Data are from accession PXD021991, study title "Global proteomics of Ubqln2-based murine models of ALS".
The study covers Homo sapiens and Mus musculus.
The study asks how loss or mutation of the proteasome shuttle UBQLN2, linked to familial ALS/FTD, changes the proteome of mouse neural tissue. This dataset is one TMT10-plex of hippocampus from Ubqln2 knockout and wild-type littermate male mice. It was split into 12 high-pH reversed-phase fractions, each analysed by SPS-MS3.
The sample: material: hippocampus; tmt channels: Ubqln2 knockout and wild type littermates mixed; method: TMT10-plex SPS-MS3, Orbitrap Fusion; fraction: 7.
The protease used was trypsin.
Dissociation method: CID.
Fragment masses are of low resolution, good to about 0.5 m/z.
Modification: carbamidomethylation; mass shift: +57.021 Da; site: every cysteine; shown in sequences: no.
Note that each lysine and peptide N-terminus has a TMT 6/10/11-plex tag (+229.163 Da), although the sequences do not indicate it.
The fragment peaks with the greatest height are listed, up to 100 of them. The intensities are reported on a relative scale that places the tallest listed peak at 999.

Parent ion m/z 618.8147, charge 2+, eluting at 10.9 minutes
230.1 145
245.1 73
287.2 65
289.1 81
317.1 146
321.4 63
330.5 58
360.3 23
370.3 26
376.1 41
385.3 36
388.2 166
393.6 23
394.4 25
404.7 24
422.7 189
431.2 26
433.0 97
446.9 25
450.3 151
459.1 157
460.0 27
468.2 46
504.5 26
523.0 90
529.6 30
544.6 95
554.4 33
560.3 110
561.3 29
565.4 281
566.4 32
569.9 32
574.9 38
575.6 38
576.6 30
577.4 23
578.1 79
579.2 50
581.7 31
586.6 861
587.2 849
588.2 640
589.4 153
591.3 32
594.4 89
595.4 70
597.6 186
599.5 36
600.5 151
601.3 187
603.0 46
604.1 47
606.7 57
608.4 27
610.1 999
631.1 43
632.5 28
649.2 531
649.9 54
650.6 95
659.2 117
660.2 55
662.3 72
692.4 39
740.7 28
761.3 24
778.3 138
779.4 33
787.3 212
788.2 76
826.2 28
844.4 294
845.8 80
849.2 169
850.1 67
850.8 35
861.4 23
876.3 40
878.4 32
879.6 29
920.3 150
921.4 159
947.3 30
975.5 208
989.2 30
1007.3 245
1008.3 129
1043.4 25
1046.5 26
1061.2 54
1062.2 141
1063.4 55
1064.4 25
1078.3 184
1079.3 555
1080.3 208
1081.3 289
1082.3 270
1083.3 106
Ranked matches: {"SAAEAQGMSR": "99%"}
Mass error: +1.4 ppm
Stretches of unproven order: S9-R10
Interpreted peaks: 245.1 = y(2)-NH3+, 289.1 = a(1)+, 317.1 = b(1)+, 360.3 = a(2)+, 370.3 = b(2)-H2O+, 376.1 = y(3)-NH3+, 388.2 = b(2)+, 431.2 = a(3)+, 450.3 = y(4)+, 459.1 = b(3)+, 460.0 = b(3)+ isotope, 560.3 = a(4)+, 610.1 = precursor-H2O++, 649.2 = y(6)+, 659.2 = b(5)+, 660.2 = b(5)+ isotope, 761.3 = y(7)-NH3+, 778.3 = y(7)+, 779.4 = y(7)+ isotope, 787.3 = b(6)+, 788.2 = b(6)+ isotope, 844.4 = b(7)+, 849.2 = y(8)+, 850.1 = y(8)+ isotope, 920.3 = y(9)+, 975.5 = b(8)+